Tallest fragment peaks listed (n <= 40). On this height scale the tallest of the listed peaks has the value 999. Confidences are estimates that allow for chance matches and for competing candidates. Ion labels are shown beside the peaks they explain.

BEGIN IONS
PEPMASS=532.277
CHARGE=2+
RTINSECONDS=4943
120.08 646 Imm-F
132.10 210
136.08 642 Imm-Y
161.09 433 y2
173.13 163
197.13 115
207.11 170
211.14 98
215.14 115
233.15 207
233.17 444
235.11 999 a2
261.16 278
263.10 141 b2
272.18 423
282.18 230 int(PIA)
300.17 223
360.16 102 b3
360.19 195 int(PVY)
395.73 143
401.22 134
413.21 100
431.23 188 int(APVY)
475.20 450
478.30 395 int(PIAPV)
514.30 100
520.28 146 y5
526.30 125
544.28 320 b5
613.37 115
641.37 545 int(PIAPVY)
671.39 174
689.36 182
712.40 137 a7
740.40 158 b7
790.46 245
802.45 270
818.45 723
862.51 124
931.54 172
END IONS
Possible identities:
- DFPIAPVYAA, 0.99
Modifications: none; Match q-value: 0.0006; Protein: Acetyl-CoA acetyltransferase, mitochondrial (ACAT1, P24752); Protein positions: 324-333; Organism: Homo sapiens; Measured neutral mass: 1062.539 Da; Residues the ladder does not order: D1-F2, I4-A5, P6-V7

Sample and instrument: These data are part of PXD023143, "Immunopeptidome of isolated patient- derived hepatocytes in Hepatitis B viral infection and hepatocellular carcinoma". Origin (species): Homo sapiens. The sample: extract: HLA-I bound peptides (immunoprecipitation). The peptides were measured without protease digestion. Fragment spectra were generated by HCD and measured on Orbitrap Fusion Lumos.